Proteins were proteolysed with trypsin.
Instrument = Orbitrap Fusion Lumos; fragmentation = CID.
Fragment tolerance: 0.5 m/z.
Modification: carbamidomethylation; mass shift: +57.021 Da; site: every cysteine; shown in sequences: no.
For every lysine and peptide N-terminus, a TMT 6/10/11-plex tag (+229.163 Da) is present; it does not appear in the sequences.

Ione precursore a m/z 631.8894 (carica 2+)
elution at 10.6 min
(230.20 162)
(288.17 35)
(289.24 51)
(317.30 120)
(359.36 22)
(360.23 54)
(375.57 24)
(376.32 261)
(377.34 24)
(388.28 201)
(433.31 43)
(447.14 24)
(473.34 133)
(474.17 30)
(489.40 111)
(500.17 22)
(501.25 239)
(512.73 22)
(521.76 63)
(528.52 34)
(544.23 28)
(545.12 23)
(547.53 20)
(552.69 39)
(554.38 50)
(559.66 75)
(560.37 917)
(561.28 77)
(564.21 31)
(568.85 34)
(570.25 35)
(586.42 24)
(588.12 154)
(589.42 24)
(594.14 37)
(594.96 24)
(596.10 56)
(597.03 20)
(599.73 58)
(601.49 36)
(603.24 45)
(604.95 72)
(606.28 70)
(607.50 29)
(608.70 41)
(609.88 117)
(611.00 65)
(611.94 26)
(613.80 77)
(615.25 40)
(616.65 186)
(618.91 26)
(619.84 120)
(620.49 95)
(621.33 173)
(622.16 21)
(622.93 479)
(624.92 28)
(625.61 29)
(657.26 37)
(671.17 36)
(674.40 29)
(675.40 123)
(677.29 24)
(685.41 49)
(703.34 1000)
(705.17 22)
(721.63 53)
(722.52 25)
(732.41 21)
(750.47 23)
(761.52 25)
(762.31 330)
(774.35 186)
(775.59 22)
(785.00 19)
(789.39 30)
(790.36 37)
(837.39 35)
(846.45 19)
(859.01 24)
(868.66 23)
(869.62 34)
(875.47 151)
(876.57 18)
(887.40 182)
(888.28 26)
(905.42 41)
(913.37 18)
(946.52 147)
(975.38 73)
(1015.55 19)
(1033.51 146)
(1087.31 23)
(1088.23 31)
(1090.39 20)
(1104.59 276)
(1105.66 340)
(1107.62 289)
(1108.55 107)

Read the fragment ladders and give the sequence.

Precursor at m/z 631.8894 and 2+, hence neutral mass 1261.764 Da.

y ions in order from the C-terminus, measured from water plus a proton (19.018):
y1 376.32: +357.30 = K(+229.16)
y2 489.40: +113.08 = L/I
y3 560.37: +70.97 = A
y4 675.40: +115.03 = D
y5 762.31: +86.91 = S
y6 875.47: +113.16 = L/I
y7 946.52: +71.05 = A
Last y ion to whole peptide (MH+): 316.25 = S with the terminal +229.16

Here is the b series, read from the N-terminus and starting from a proton (1.007):
b1 317.30: +316.29 = S with the terminal +229.16
b2 388.28: +70.98 = A
b3 501.25: +112.97 = L/I
b5 703.34: +202.09 = perhaps A + M, or D + S, or T + T (order unknown)
b6 774.35: +71.01 = A
b7 887.40: +113.05 = L/I
From the last b ion to the whole peptide (MH+, less water): 357.36 = K(+229.16)

It matches SAISDALK, which is 1261.765 Da by calculation. Telling L from I takes more than these masses.

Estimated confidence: very strong
Annotation: 289.24 a1, 317.30 b1, 360.23 a2, 376.32 y1, 377.34 y1 iso1, 388.28 b2, 473.34 a3, 489.40 y2, 501.25 b3, 560.37 y3, 561.28 y3 iso1, 570.25 b4-H2O, 622.93 p-H2O 2+, 675.40 y4, 685.41 b5-H2O, 703.34 b5, 762.31 y5, 774.35 b6, 875.47 y6, 876.57 y6 iso1, 887.40 b7, 888.28 b7 iso1, 946.52 y7